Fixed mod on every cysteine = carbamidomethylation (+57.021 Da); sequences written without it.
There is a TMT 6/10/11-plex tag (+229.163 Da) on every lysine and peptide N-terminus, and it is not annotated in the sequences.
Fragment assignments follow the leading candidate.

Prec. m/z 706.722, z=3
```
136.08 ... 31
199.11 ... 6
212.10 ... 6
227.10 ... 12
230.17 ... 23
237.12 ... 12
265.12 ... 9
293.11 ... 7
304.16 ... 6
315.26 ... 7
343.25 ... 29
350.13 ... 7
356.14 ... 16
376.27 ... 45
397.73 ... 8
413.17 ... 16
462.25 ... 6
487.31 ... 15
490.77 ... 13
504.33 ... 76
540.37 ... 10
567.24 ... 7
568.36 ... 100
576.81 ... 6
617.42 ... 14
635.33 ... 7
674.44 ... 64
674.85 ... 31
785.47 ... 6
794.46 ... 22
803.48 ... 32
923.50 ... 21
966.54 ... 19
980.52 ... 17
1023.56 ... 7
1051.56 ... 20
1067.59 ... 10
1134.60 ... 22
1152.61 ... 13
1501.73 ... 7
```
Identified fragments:
136.08  imm(Y)
199.11  internal PE-CO
227.10  internal PE
230.17  tag ion
237.12  internal TY-CO
265.12  internal TY
293.11  internal YE
315.26  a1
343.25  b1
350.13  internal YEG
356.14  internal PEE
376.27  y1
413.17  internal PEEG
487.31  y2-NH3
504.33  y2
540.37  a3
568.36  b3
617.42  y3
674.44  y4
785.47  y5-H2O
794.46  b5
803.48  y5
923.50  b6
966.54  y6
980.52  b7
1023.56  a8
1051.56  b8
1067.59  y7
1134.60  b9-H2O
1152.61  b9
1501.73  b12
ID: LPQPEEGATYEGIQK, probable; else IPQPEEGATYEGIQK, unlikely
I/L variants: identical fragment masses.
Formula: C89[13C]8H154N20[15N]2O30; Calculated mass: 2117.1410 Da; Explained intensity: 89%; Order not fixed by the main ion series: P2-Q3, P4-E5

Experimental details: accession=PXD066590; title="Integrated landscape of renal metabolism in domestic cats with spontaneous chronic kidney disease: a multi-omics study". Species of origin: Felis catus. Conditions of this sample: material: kidney cortex. The proteins had been digested by trypsin. Instrument: Orbitrap Fusion Lumos.